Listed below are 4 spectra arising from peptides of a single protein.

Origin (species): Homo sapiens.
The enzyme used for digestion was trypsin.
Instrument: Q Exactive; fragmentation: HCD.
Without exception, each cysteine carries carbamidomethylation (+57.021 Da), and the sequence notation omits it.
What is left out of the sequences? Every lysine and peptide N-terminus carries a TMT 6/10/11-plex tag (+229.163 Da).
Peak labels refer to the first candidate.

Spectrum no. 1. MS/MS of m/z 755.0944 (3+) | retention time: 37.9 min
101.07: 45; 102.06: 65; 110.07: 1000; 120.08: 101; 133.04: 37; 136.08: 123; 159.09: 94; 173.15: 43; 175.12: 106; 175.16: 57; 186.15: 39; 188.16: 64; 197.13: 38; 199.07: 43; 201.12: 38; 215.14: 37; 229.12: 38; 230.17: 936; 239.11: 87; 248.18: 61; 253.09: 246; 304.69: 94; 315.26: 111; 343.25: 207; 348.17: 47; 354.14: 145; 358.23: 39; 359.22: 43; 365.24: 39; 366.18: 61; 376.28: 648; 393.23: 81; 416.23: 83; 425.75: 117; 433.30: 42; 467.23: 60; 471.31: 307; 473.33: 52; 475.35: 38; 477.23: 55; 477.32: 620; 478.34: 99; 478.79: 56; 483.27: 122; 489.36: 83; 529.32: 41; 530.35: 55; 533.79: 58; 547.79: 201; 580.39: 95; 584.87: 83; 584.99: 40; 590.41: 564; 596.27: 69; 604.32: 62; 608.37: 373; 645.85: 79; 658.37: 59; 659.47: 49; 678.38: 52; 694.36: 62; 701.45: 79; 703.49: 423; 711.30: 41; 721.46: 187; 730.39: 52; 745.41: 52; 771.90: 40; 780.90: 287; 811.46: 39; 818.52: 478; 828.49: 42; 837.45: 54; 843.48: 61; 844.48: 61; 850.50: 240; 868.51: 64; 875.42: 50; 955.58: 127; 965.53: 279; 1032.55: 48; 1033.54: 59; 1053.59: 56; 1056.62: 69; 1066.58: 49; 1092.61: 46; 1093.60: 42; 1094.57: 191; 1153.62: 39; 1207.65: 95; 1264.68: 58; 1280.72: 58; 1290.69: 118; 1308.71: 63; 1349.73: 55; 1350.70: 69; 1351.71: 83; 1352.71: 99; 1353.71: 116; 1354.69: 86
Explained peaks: {"101.07": "imm. Q", "102.06": "imm. E", "110.07": "imm. H", "197.13": "int(LT-H2O)", "201.12": "int(DI-CO)", "215.14": "int(LT)", "229.12": "int(DI)", "230.17": "whole tag", "239.11": "int(TH)", "253.09": "int(HD)", "304.69": "b3^2+", "315.26": "a1", "343.25": "b1", "354.14": "int(THD)", "366.18": "int(HDI)", "376.28": "y1", "425.75": "b5^2+", "467.23": "int(LTHD)", "471.31": "b2", "477.32": "y2", "483.27": "b6^2+", "547.79": "b7^2+", "590.41": "y3", "604.32": "b8^2+", "608.37": "b3", "645.85": "b9-H2O^2+", "703.49": "y4", "721.46": "b4", "780.90": "b11^2+", "818.52": "y5", "837.45": "b12^2+", "850.50": "b5", "955.58": "y6", "965.53": "b6", "1056.62": "y7", "1066.58": "a7", "1094.57": "b7", "1207.65": "b8", "1290.69": "b9-H2O", "1308.71": "b9"}
Leading candidate: LQHLEN(+0.98)ELTHDIITK
Conf.: high, 99%
Lower-ranked matches: none

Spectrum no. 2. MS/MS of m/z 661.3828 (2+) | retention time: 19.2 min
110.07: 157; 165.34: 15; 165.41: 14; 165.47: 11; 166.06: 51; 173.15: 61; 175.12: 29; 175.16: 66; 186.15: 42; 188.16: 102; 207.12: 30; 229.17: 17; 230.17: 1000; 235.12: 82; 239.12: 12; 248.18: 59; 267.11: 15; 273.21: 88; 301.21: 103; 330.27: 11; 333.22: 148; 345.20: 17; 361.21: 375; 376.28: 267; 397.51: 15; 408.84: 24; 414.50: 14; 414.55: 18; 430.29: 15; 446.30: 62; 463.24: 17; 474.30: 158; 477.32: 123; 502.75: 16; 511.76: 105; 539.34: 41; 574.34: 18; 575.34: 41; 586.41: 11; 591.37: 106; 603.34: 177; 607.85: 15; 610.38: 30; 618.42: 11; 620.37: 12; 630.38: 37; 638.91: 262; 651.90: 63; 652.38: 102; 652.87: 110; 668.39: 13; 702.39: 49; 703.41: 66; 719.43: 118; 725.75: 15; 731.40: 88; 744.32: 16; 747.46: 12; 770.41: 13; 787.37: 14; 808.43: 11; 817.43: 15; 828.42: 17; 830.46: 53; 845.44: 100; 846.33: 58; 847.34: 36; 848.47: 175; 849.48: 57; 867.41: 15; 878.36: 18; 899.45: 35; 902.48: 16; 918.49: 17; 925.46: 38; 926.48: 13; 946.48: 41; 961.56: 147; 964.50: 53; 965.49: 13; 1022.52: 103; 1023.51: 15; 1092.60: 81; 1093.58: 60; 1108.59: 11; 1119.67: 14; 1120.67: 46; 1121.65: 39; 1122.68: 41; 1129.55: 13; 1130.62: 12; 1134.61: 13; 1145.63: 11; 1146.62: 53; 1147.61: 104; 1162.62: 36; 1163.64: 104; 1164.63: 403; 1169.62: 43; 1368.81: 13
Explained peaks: {"230.17": "whole tag", "333.22": "a1", "361.21": "b1", "376.28": "y1", "446.30": "a2", "474.30": "b2", "477.32": "y2", "574.34": "y3-NH3", "575.34": "a3", "591.37": "y3", "603.34": "b3", "652.38": "parent-H2O^2+", "652.87": "parent-NH3^2+", "702.39": "y4-NH3", "703.41": "a4", "719.43": "y4", "731.40": "b4", "830.46": "y5-H2O", "845.44": "b5", "848.47": "y5", "918.49": "a6", "946.48": "b6", "961.56": "y6"}
Leading candidate: MIEQNTK
Conf.: high, 99%
Lower-ranked matches: none

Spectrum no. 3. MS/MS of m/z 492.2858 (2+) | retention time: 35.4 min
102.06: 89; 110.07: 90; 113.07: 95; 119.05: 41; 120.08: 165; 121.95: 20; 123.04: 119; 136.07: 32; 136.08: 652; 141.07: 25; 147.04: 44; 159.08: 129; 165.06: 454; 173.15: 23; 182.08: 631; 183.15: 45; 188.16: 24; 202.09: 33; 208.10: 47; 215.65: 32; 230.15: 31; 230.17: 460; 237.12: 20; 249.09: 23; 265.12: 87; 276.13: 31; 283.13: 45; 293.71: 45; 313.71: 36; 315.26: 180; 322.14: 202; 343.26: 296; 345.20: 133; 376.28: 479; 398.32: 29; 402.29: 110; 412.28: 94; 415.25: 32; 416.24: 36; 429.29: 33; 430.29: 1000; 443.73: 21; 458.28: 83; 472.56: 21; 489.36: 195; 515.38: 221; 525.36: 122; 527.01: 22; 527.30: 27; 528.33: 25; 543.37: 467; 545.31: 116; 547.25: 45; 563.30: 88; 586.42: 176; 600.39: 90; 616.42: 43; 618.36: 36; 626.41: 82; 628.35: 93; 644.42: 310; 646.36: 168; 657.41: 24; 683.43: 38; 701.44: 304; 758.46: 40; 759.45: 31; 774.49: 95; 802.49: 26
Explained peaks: {"136.08": "imm. Y", "141.07": "int(TG-H2O)", "159.08": "int(TG)", "182.08": "y1", "230.17": "whole tag", "265.12": "y2-H2O", "283.13": "y2", "315.26": "a1", "322.14": "y3-H2O", "343.26": "b1", "402.29": "a2", "412.28": "b2-H2O", "430.29": "b2", "515.38": "a3", "525.36": "b3-H2O", "543.37": "b3", "616.42": "a4", "626.41": "b4-H2O", "644.42": "b4", "683.43": "b5-H2O", "701.44": "b5", "802.49": "b6"}
Leading candidate: LSITGTY
Conf.: high, 99%
Lower-ranked matches: none

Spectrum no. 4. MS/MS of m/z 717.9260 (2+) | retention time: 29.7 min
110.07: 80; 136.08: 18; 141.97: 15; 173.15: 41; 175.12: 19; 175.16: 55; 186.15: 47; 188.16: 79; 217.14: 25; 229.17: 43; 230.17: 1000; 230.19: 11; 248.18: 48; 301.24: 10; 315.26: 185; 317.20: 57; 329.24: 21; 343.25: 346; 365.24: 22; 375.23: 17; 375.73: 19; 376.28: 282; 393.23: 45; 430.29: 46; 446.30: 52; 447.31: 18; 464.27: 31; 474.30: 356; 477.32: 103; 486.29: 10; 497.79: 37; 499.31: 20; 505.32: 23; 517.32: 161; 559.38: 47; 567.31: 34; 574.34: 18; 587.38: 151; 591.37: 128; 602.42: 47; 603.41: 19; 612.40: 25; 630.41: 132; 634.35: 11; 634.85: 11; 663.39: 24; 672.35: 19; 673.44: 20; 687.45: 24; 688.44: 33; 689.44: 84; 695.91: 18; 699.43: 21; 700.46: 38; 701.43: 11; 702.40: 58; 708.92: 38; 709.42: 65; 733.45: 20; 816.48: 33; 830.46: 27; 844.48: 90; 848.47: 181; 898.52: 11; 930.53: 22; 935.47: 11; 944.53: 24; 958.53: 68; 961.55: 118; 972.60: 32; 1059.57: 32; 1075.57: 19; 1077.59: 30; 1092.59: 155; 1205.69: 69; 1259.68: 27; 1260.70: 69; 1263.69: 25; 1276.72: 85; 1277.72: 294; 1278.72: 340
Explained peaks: {"230.17": "whole tag", "315.26": "a1", "343.25": "b1", "376.28": "y1", "446.30": "a2", "474.30": "b2", "477.32": "y2", "559.38": "a3", "574.34": "y3-NH3", "587.38": "b3", "591.37": "y3", "702.40": "y4-NH3", "708.92": "parent-H2O^2+", "709.42": "parent-NH3^2+", "830.46": "y5-H2O", "844.48": "b5", "848.47": "y5", "930.53": "a6", "944.53": "y6-NH3", "958.53": "b6", "961.55": "y6", "1059.57": "b7", "1075.57": "y7-NH3", "1092.59": "y7"}
Leading candidate: LMIEQNTK
Conf.: high, 99%
Lower-ranked matches: none

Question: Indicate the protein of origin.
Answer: Alpha-1-antitrypsin (SERPINA1, P01009).

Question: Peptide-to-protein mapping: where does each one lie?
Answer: LQHLENELTHDIITK (284-298), LSITGTY (315-321), LMIEQNTK (397-404), MIEQNTK (398-404).

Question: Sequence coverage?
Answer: They cover 7% of the protein, 30 of its 418 residues.